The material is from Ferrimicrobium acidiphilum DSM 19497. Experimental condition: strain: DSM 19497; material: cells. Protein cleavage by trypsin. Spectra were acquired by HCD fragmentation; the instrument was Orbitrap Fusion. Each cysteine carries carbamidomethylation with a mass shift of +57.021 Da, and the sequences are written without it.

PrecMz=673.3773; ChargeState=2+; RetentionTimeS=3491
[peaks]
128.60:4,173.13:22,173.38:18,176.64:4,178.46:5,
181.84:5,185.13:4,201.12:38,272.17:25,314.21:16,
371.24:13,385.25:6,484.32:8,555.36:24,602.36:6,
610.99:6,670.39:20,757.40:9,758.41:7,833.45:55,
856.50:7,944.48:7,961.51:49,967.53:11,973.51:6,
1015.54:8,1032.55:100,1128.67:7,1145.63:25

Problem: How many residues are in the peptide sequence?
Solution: A total of 12 residues.

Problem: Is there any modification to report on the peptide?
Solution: The answer is no.

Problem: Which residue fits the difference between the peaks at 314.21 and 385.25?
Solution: Between the peaks lies a gap of 71.04, matching alanine (A), for which the residue mass is 71.04.

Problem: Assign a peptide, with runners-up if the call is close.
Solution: SLIAQYDALVPR
Conf.: 0.99

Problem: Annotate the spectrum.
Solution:
a2	173.13
internal-IA	185.13
b2	201.12
y2	272.17
b3	314.21
y3	371.24
b4	385.25
y4	484.32
y5	555.36
y6	670.39
y7	833.45
y8-17	944.48
y8	961.51
y9	1032.55
y10	1145.63